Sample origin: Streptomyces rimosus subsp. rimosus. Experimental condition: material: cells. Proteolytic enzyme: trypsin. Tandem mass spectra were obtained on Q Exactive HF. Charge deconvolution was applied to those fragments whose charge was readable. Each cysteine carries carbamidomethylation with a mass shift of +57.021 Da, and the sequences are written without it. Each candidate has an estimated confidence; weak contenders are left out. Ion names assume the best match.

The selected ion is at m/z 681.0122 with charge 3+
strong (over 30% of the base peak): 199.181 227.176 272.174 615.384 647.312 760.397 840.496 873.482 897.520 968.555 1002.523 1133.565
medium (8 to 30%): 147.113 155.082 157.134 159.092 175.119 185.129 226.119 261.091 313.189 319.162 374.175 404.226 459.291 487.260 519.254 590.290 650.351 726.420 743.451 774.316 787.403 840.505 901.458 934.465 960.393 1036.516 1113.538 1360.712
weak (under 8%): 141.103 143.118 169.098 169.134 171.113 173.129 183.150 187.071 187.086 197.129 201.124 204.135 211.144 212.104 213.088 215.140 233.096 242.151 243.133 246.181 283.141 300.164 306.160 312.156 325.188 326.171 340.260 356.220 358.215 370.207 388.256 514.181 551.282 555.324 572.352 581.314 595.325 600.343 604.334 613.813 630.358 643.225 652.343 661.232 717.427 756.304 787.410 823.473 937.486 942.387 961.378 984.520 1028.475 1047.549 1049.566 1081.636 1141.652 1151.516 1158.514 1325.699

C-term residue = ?
Lysine, K.

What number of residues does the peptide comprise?
Peptide length = 20 residues.

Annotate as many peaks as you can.
147.113 is y(1) +K | 246.181 is y(2) +V | 388.256 is y(4) +AA | 459.291 is y(5) +A | 615.384 is y(7) +GV | 840.496 is y(9) +PQ | 897.520 is y(10) +G | 968.555 is y(11) +A | 1081.636 is y(12) +L | 201.124 is b(2) +LS | 774.316 is b(7) | 960.393 is b(8) +W | 726.420 is y(8)-NH3 | 823.473 is y(9)-NH3 | 312.156 is b(3)-H2O | 756.304 is b(7)-H2O | 942.387 is b(8)-H2O | 173.129 is a(2) | 226.119 is int AGP | 242.151 is int LAG | 283.141 is int GPQ | 313.189 is int VAAA | 159.092 is Imm-W

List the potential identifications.
LSEEDAEWLAGPQGVAAAVK
Probability correct: 99%

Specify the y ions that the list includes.
y1, y2, y4, y5, y7, y9, y10, y11 and y12.

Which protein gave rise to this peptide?
2-dehydro-3-deoxygluconokinase (kdgK4, A0ABY3ZB61), residues 189 to 208.